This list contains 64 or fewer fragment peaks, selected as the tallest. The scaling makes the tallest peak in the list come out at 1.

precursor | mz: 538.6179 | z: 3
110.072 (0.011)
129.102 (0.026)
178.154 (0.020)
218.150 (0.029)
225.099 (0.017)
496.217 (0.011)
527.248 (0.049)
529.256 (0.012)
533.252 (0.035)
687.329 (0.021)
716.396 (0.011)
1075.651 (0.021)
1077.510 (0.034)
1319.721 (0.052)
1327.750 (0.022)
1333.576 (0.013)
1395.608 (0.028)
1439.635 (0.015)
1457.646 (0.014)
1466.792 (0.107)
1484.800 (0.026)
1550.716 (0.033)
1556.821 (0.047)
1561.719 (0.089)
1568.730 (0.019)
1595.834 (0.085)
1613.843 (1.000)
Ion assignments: 1327.750: y11, 1556.821: y14, 1319.721: b13, 1466.792: b14, 1613.843: parent, 110.072: imm. H
Candidate peptides:
1. GGGDHKPQGKKTKFE, 0.90
Mass error: -0.2 ppm
Share of listed intensity explained: 67%
Species: Homo sapiens
Observed mass: 1612.832 Da

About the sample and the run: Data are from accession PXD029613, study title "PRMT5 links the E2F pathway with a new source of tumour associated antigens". Organism(s): Homo sapiens. Sample details: strain: HCT116; material: colon cancer cells. The peptides were analyzed without enzymatic digestion. Acquisition was done on Orbitrap Fusion Lumos.